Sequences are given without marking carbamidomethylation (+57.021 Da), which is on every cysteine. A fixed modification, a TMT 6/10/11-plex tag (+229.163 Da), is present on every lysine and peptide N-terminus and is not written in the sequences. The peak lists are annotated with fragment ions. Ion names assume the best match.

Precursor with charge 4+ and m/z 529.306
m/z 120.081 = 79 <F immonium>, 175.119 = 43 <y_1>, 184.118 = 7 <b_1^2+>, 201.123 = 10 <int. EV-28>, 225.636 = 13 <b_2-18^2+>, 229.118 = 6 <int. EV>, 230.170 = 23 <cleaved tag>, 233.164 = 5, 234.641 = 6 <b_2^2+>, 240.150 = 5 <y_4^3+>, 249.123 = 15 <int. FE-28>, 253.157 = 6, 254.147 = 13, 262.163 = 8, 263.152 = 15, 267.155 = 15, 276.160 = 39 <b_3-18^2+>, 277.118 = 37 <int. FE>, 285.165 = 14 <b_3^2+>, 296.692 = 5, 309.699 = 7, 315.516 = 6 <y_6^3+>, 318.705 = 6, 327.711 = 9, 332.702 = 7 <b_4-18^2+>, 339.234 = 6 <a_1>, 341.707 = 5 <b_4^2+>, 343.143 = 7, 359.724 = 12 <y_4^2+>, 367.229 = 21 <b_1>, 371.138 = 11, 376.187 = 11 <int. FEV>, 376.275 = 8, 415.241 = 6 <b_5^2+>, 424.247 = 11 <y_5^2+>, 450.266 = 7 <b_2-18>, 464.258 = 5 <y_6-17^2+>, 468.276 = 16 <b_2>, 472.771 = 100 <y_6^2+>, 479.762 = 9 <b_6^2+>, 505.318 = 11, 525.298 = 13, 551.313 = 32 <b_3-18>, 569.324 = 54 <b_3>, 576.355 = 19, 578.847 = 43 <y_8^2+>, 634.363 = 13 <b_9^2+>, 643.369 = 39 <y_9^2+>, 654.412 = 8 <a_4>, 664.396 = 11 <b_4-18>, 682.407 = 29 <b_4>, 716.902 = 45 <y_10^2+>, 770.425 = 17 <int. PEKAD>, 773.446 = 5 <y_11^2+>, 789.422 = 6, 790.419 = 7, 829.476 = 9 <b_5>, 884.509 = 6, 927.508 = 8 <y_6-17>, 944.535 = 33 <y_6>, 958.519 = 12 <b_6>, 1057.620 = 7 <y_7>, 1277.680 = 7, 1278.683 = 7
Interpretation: HTTIFEVLPEKADR (0.99)
Modifications: only the fixed ones
Elemental formula: C90[13C]8H158N22[15N]2O27
Calculated mass: 2113.1937 Da
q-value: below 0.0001
Measured neutral mass: 2113.195 Da

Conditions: The sample comes from Mus musculus. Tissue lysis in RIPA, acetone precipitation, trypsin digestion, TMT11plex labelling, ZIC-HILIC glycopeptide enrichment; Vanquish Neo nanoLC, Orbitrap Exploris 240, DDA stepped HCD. Experimental condition: strain: C57BL/6N; sex: male and female mixed in TMT set. Proteolytic enzyme: trypsin. Recorded with HCD fragmentation (instrument: Orbitrap Exploris 240).